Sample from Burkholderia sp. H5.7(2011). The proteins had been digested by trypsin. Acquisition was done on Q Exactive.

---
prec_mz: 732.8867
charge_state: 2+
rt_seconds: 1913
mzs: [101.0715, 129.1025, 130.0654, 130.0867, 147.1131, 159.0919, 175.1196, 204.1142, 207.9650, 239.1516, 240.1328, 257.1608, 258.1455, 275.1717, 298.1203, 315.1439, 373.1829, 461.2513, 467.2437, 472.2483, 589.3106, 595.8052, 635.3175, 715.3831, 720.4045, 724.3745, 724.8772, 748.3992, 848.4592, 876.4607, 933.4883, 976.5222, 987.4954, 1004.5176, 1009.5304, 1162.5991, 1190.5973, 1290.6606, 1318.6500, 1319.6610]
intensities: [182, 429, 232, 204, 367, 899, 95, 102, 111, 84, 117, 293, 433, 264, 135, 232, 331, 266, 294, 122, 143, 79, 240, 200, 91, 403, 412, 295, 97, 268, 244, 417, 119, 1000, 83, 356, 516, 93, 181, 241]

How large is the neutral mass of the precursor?
Applying (m/z − 1.00728) × 2 yields 1463.759 Da.

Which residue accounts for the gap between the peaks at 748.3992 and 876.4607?
A difference of 128.0615 is observed; it matches glutamine (Q), residue mass 128.0586.

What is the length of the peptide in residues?
The peptide is 12 residues long.

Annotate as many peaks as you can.
147.1131: y(1) +K
275.1717: y(2) +Q
461.2513: y(3) +W
589.3106: y(5) +GA
373.1829: b(3) +RTD
472.2483: b(4) +V
635.3175: b(5) +Y
748.3992: b(6) +L
876.4607: b(7) +Q
933.4883: b(8) +G
467.2437: b(8)^2+
1004.5176: b(9) +A
1190.5973: b(10) +W
595.8052: b(10)^2+
1318.6500: b(11) +Q
129.1025: y(1)-H2O
130.0867: y(1)-NH3
257.1608: y(2)-H2O
258.1455: y(2)-NH3
1290.6606: y(11)-H2O
987.4954: b(9)-NH3
720.4045: a(6)
848.4592: a(7)
976.5222: a(9)
1162.5991: a(10)
724.3745: parent-NH3^2+
315.1439: internal-WQ
101.0715: Q immonium
159.0919: W immonium
724.8772: parent-NH3^2+ isotope
1319.6610: b(11) isotope

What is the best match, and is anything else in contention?
RTDVYLQGAWQK, 99%